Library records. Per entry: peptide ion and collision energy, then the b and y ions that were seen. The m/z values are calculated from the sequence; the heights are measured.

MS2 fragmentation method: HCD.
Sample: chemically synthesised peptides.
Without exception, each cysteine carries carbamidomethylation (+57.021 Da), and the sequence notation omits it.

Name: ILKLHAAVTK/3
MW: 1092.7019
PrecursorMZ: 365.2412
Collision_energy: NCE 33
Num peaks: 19
147.11 803 y1+
227.18 221 b2+
248.16 999 y2+
303.21 67 b5++
313.68 629 y6++
338.73 53 b6++
347.23 238 y3+
355.27 182 b3+
370.23 227 y7++
374.25 102 b7++
418.27 575 y4+
434.27 685 y8++
489.30 704 y5+
490.82 326 y9++
605.41 42 b5+
626.36 834 y6+
739.45 719 y7+
747.49 52 b7+
867.54 81 y8+

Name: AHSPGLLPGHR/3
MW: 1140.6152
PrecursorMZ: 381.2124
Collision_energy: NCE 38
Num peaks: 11
156.59 19 y2++
175.12 406 y1+
209.10 526 b2+
233.63 224 y4++
296.14 388 b3+
312.18 104 y2+
369.20 389 y3+
450.21 211 b5+
466.25 999 y4+
563.29 110 b6+
579.34 22 y5+

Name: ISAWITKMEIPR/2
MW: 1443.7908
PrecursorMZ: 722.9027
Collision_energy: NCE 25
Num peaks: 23
175.12 127 y1+
201.12 43 b2+
272.17 180 y2+
385.26 232 y3+
458.24 370 b4+
494.29 96 y8++
514.30 116 y4+
571.32 181 b5+
587.32 457 b10++
587.33 457 y9++
622.84 575 y10++
645.34 376 y5+
666.36 548 y11++
672.37 57 b6+
773.43 300 y6+
800.47 47 b7+
874.48 999 y7+
931.51 91 b8+
987.57 599 y8+
1060.55 167 b9+
1173.63 275 b10+
1173.64 275 y9+
1244.68 90 y10+

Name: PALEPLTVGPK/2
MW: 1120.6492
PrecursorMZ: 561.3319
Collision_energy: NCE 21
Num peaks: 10
147.11 168 y1+
169.10 621 b2+
282.18 281 b3+
356.22 135 y7++
411.22 846 b4+
508.28 83 b5+
711.44 999 y7+
840.48 355 y8+
953.57 619 y9+
1024.60 213 y10+

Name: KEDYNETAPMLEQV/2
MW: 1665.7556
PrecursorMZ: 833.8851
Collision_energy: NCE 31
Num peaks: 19
118.09 82 y1+
246.14 428 y2+
258.14 47 b2+
373.17 73 b3+
375.19 117 y3+
476.21 41 b8++
524.73 199 b9++
536.24 69 b4+
590.25 50 b10++
646.79 30 b11++
650.28 58 b5+
716.36 393 y6+
779.32 162 b6+
787.40 52 y7+
880.37 177 b7+
951.41 999 b8+
1179.50 585 b10+
1292.58 222 b11+
1421.63 231 b12+

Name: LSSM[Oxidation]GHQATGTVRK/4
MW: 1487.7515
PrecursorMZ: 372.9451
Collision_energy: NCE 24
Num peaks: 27
147.11 33 y1+
201.12 181 b2+
201.64 9 y3++
252.17 69 y4++
280.68 131 y5++
303.21 69 y2+
331.20 186 y6++
333.19 16 y9+++
352.20 44 y10+++
366.72 59 y7++
401.21 159 y11+++
402.28 198 y3+
430.22 764 y12+++
430.75 79 y8++
435.19 12 b4+
448.22 45 b13+++
459.23 956 y13+++
499.28 239 y9++
503.33 166 y4+
527.79 900 y10++
560.35 929 y5+
601.31 999 y11++
644.82 330 y12++
661.40 555 y6+
732.44 235 y7+
860.49 152 y8+
1054.58 9 y10+

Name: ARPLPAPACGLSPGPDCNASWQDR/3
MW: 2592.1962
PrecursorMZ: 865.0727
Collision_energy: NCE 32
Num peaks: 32
175.12 108 y1+
228.15 53 b2+
290.15 52 y2+
352.22 80 b7++
387.73 34 b8++
418.20 96 y3+
438.28 77 b4+
467.75 24 b9++
496.26 107 b10++
552.80 30 b11++
596.32 43 b12++
604.28 90 y4+
606.37 302 b6+
624.76 219 y10++
653.27 113 y11++
691.32 207 y5+
701.79 999 y12++
745.31 176 y13++
762.35 126 y6+
774.46 106 b8+
876.40 86 y7+
934.49 62 b9+
991.51 311 b10+
1036.43 243 y8+
1104.60 155 b11+
1151.45 74 y9+
1191.63 399 b12+
1248.51 142 y10+
1305.53 212 y11+
1345.70 43 b14+
1402.58 549 y12+
1489.61 101 y13+